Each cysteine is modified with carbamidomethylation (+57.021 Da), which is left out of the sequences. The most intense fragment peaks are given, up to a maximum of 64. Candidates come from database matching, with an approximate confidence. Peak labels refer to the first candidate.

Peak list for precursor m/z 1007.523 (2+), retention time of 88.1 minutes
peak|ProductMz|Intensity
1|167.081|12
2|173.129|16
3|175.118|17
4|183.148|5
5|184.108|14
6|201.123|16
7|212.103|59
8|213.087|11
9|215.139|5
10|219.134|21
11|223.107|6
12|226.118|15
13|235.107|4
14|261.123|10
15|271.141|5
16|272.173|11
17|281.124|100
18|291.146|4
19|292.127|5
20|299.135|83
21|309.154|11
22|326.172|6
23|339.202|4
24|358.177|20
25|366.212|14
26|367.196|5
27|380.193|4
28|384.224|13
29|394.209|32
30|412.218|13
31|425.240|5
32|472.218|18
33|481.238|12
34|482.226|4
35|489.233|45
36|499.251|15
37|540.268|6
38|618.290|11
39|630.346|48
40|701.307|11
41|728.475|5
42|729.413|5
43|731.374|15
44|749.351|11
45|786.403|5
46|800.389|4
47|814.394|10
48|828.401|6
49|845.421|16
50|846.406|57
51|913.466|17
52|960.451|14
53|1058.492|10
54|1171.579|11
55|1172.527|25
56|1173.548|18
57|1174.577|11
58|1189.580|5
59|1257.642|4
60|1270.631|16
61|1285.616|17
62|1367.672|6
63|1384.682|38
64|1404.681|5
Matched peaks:
184.108	a(2)
201.123	y(2)-H2O
212.103	b(2)
219.134	y(2)
281.124	internal PNS-H2O
291.146	b(3)-H2O
292.127	b(3)-NH3
299.135	internal PNS
309.154	b(3)
326.172	internal LDP
358.177	internal PPY
412.218	internal PNSI
425.240	internal PDIV
472.218	b(4)
489.233	internal PYLD
499.251	internal PNSIS
618.290	internal PPYPY
630.346	y(6)
729.413	y(7)
731.374	internal PPYPYL
749.351	internal PYPYLD
828.401	b(7)-NH3
845.421	b(7)
960.451	b(8)
1172.527	b(10)
1285.616	b(11)
1384.682	b(12)
Best candidate: NPPYPYLDPDIVPNSISI (fairly high)
Calculated mass: 2013.0095 Da
Matched intensity: 61%
Bonds covered: 9 of 17
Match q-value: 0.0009
From protein: Uncharacterized protein (DPMN_159604, A0A9D4IQV8)
Observed mass: 2013.031 Da
Order not shown by the fragments: N1-P2, P5-L7, P9-D10, P13-I16, S17-I18

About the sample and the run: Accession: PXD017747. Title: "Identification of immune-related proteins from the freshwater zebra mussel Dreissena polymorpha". This sample is of Dreissena polymorpha origin. Enzyme: trypsin. Which instrument? Q Exactive HF.